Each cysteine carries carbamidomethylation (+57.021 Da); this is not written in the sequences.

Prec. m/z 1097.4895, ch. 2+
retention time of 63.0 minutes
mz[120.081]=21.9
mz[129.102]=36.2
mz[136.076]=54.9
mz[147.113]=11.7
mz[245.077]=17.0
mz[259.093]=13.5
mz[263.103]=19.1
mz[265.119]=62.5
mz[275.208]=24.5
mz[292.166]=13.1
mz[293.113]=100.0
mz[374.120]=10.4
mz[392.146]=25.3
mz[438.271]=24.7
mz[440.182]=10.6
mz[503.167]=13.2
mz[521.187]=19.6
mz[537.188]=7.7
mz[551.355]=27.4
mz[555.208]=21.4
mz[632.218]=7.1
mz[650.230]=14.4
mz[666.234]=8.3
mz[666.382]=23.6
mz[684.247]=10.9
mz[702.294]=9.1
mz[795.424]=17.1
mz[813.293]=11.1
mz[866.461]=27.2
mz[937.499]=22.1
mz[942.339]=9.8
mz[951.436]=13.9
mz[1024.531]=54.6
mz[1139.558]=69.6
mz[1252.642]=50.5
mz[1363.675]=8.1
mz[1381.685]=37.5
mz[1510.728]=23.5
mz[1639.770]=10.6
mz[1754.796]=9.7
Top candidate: YEFDEEELDSAAEDLYKK
Estimated confidence: confident
Mods: none | Mass error: +0.3 ppm | Explained intensity: 95% | Bonds covered: 16 of 17 | Residues the ladder does not order: Y1-E2
Interpreted peaks:
- immonium F, 120.081
- y1-H2O, 129.102
- immonium Y, 136.076
- y1, 147.113
- internal-DE, 245.077
- internal-EE, 259.093
- internal-FD, 263.103
- a2, 265.119
- y2, 275.208
- internal-YK, 292.166
- b2, 293.113
- internal-DEE, 374.120
- internal-EFD, 392.146
- y3, 438.271
- b3, 440.182
- internal-EFDE, 521.187
- y4, 551.355
- b4, 555.208
- b5-H2O, 666.234
- y5, 666.382
- b5, 684.247
- y6, 795.424
- b6, 813.293
- y7, 866.461
- y8, 937.499
- b7, 942.339
- y16²⁺, 951.436
- y9, 1024.531
- y10, 1139.558
- y11, 1252.642
- y12-H2O, 1363.675
- y12, 1381.685
- y13, 1510.728
- y14, 1639.770
- y15, 1754.796

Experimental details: Digested with trypsin. Fragment spectra were generated by HCD and measured on Orbitrap Exploris 480.